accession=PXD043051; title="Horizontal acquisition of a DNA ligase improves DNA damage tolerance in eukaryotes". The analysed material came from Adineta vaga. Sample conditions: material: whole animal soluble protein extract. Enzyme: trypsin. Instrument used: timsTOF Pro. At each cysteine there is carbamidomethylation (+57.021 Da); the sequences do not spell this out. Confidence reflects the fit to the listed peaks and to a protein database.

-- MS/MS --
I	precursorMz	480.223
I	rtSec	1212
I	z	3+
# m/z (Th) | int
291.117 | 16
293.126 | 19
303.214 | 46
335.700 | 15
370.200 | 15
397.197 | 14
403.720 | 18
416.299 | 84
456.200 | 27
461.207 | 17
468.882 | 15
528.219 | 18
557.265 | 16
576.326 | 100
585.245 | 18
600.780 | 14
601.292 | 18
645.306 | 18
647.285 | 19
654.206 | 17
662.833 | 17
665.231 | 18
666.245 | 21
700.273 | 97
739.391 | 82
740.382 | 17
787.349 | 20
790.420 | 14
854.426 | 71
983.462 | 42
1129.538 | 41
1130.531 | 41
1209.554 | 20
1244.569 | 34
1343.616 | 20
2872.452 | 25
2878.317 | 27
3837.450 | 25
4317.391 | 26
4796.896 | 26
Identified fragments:
m/z 303.214: y2 +KR
m/z 416.299: y3 +L
m/z 576.326: y4 +C
m/z 739.391: y5 +Y
m/z 370.200: y5²⁺
m/z 854.426: y6 +D
m/z 983.462: y7 +E
m/z 1130.531: y8 +F
m/z 1244.569: y9 +N
m/z 456.200: b4
m/z 585.245: b5 +E
m/z 293.126: b5²⁺
m/z 700.273: b6 +D
m/z 557.265: y8-NH3²⁺
m/z 291.117: b3-H2O
m/z 528.219: int. HNFE
Candidates, best first:
1. GHNFEDYCLKR, near certain
Calculated monoisotopic mass: 1437.6459 Da
Matched intensity: 60%
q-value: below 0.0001
Residues the ladder does not order: G1-H2, K10-R11